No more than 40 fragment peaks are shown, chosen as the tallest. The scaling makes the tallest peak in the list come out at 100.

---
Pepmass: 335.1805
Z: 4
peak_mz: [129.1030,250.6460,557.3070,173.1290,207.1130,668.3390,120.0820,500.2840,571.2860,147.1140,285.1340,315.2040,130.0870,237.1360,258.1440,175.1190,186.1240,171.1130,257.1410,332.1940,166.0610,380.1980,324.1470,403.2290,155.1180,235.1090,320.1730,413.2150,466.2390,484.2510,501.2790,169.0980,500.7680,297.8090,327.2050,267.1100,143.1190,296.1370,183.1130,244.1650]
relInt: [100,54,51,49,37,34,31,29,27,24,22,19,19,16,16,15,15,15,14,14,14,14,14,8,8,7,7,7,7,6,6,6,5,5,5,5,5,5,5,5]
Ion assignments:
  147.1140 y1
  413.2150 y3
  207.1130 y3++
  484.2510 y4
  571.2860 y5
  668.3390 y6
  500.7680 y9++
  129.1030 y1-H2O
  130.0870 y1-NH3
  258.1440 y2-H2O
  466.2390 y4-H2O
  183.1130 b2-H2O
  320.1730 b3-H2O
  173.1290 a2
  296.1370 int SAH
  120.0820 imm F
Peptide call: TVHFGKPSAHEK (confidence 99%)
Mods: none | Bond coverage: 6 of 11 | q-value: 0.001 | Residues the ladder does not order: T1-H3, F4-K6, H10-E11

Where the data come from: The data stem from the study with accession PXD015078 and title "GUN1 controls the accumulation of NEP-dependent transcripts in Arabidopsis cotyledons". The biological source of the sample is Arabidopsis thaliana. Recorded for this sample: strain: Col-0; genotype: wild type; material: seedlings (cotyledons); treatment: none (no lincomycin); time: 6 days after sowing; extract: soluble protein fraction. Digest: trypsin. MS used: Q Exactive.